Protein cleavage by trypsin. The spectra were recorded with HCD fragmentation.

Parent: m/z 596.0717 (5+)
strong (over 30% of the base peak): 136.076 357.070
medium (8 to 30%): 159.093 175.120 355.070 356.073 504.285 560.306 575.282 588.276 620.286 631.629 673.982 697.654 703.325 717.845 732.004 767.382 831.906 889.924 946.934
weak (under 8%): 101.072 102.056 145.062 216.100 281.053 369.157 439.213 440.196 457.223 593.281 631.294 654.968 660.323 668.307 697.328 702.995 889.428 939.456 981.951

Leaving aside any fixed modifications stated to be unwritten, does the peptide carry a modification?
No.

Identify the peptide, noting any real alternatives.
QAWAYYSSGANDEVTHRENHNAYHR
Certainty: 99%

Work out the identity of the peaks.
175.120 = y1, 660.323 = y5, 717.845 = y11(2+), 767.382 = y12(2+), 831.906 = y13(2+), 889.428 = y14(2+), 593.281 = y14(3+), 631.294 = y15(3+), 981.951 = y16(2+), 654.968 = y16(3+), 673.982 = y17(3+), 702.995 = y18(3+), 732.004 = y19(3+), 457.223 = b4, 620.286 = b5, 369.157 = b3-NH3, 439.213 = b4-H2O, 440.196 = b4-NH3, 101.072 = a1, 145.062 = int SG, 216.100 = int SGA, 102.056 = imm E, 136.076 = imm Y, 159.093 = imm W, 703.325 = y18(3+) isotope, 889.924 = y14(2+) isotope

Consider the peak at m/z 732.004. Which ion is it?
Peak m/z 732.004 -> y19(3+): the last 19 residues (SSGANDEVTHRENHNAYHR), charge 3+.

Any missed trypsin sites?
Missed cleavages: 1; C-terminal to R17.

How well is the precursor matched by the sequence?
The computed m/z is 596.0690; the error is therefore +4.6 ppm.